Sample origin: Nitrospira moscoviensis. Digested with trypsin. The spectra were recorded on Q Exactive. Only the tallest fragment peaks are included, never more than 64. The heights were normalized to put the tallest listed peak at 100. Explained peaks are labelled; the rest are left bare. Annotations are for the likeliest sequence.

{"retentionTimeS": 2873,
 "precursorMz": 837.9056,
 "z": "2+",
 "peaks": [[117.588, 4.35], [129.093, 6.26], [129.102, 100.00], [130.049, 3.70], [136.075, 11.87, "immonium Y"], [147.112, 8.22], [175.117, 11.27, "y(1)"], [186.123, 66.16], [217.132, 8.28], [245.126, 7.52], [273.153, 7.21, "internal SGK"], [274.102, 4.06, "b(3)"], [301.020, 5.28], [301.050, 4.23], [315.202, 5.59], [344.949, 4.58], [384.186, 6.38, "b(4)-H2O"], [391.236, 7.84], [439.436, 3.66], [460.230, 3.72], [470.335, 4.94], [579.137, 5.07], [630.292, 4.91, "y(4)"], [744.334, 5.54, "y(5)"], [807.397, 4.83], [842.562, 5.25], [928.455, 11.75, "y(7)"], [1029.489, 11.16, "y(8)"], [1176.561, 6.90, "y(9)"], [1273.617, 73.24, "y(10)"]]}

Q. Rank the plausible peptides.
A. ESGKPFTAINYYER, high, 99%

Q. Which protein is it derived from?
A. Arsenate reductase (arsC, A0A0K2GC24), residues 24 to 37.

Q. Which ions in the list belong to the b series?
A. b3.

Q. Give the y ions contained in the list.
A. y1, y4, y5, y7, y8, y9 and y10.